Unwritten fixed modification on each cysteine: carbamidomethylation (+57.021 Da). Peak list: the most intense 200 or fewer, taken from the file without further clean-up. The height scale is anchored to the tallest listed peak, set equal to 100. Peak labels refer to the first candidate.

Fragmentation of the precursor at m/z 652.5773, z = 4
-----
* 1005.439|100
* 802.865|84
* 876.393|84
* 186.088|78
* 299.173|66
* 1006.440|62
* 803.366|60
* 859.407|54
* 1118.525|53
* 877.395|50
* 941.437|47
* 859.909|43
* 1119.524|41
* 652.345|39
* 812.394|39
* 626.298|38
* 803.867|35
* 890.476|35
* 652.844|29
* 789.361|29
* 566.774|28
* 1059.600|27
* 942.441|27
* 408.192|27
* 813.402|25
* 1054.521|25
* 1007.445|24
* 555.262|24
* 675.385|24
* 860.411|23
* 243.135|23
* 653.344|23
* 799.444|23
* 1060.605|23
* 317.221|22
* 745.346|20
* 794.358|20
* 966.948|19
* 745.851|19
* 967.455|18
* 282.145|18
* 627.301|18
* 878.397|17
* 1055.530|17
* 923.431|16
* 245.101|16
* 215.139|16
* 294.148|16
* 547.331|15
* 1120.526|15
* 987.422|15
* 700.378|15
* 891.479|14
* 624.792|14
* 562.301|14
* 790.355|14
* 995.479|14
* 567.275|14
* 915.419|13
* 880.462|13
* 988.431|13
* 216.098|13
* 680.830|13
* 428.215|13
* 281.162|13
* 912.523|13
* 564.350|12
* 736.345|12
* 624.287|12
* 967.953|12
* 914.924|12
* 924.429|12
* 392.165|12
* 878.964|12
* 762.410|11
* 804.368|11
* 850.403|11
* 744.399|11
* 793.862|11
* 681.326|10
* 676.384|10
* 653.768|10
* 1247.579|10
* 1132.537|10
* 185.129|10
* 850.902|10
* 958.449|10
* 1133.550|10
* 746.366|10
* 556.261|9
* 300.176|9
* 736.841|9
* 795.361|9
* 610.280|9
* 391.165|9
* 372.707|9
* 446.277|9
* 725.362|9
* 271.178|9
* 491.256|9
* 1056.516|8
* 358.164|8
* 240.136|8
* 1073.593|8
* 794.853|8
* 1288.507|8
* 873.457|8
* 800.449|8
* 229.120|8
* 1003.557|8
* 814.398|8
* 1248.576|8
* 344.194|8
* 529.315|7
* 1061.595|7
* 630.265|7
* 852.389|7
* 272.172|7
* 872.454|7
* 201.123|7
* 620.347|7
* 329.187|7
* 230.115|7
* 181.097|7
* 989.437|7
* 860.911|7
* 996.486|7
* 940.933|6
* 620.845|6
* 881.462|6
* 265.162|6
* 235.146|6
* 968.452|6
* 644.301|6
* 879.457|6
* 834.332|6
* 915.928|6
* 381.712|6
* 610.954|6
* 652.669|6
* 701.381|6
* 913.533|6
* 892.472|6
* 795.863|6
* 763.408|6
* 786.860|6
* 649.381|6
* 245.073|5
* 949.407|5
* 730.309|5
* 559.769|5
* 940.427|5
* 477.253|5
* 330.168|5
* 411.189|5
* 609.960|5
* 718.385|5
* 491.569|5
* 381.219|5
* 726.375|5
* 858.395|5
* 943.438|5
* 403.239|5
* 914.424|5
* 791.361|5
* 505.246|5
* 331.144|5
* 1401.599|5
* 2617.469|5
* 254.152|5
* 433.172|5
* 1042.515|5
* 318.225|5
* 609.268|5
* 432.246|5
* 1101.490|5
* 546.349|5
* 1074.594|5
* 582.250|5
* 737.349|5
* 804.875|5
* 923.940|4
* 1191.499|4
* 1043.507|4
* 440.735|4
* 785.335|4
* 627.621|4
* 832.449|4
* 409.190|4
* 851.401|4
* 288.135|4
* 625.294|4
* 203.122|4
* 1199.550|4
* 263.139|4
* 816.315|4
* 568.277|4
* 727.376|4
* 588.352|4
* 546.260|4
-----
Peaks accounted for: 802.87 y13++ | 803.37 y13++ 13C | 859.41 y14++ | 859.91 y14++ 13C | 803.87 y13++ 13C2 | 890.48 b8 | 789.36 y20+++ | 566.77 y9++ | 675.39 b6 | 860.41 y14++ 13C2 | 317.22 y3 | 745.35 y12++ | 794.36 y13-NH3++ | 966.95 y16++ | 745.85 y12++ 13C | 967.46 y16++ 13C | 923.43 y15++ | 547.33 b5 | 891.48 b8 13C | 624.79 y10++ 13C | 995.48 y8 | 567.28 y9++ 13C | 915.42 y15-NH3++ 13C | 880.46 y7 | 680.83 y11++ | 736.35 y12-H2O++ | 624.29 y10++ | 967.95 y16++ 13C2 | 914.92 y15-NH3++ | 762.41 b7 | 804.37 y13++ 13C3 | 850.40 y14-H2O++ | 744.40 b7-H2O | 793.86 y13-H2O++ | 681.33 y11++ 13C | 676.38 b6 13C | 1247.58 y10 | 1132.54 y9 | 850.90 y14-H2O++ 13C | 958.45 y16-NH3++ | 1133.55 y9 13C | 736.84 y12-H2O++ 13C | 795.36 y13-NH3++ 13C2 | 372.71 b7-H2O++ | 446.28 b4 | 358.16 int. IDE | 794.85 y13-NH3++ 13C | 873.46 b8-NH3 | 1003.56 b9 | 1248.58 y10 13C | 529.32 b5-H2O | 872.45 b8-H2O | 329.19 b6-H2O++ | 860.91 y14++ 13C3 | 996.49 y8 13C | 881.46 y7 13C | 265.16 b5-H2O++ | 968.45 y16++ 13C3 | 915.93 y15-NH3++ 13C2 | 381.71 b7++ | 795.86 y13-NH3++ 13C3 | 763.41 b7 13C | 914.42 y15-H2O++ | 318.23 y3 13C | 432.25 y4 | 737.35 y12-H2O++ 13C2 | 923.94 y15++ 13C | 440.74 y7++ | 851.40 y14-H2O++ 13C2 | 625.29 y10++ 13C2 | 588.35 y5
Matches:
  KLGFTQSQIDEIDHDYERDGLK	very high, 99%
Mods: none
Chemical formula: C113H175N31O40
Matched intensity: 36%
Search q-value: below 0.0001
Protein: Receptor-interacting serine/threonine-protein kinase 1 (RIPK1, Q13546)
Measured neutral mass: 2606.280 Da
Likely also present: NALESYAFNM(+15.99)K, 2+, precursor 652.31. Ions: 186.09 b2 | 294.15 y2 | 299.17 b3 | 408.19 y3 | 428.22 b4 | 555.26 y4 | 626.30 y5 | 876.39 y7 | 1005.44 y8 | 1118.53 y9

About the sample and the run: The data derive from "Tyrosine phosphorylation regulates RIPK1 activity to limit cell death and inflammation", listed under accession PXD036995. organism=Homo sapiens. Conditions of this sample: strain: HEK293T; material: cells; genotype: overexpression of Flag-tagged human RIPK1; treatment: anti-Flag pull-down of Flag-RIPK1; extract: anti-Flag immunoprecipitate, in-gel tryptic digest. Proteins were cut into peptides with trypsin. The spectra come from Orbitrap Fusion, and fragmentation was by HCD.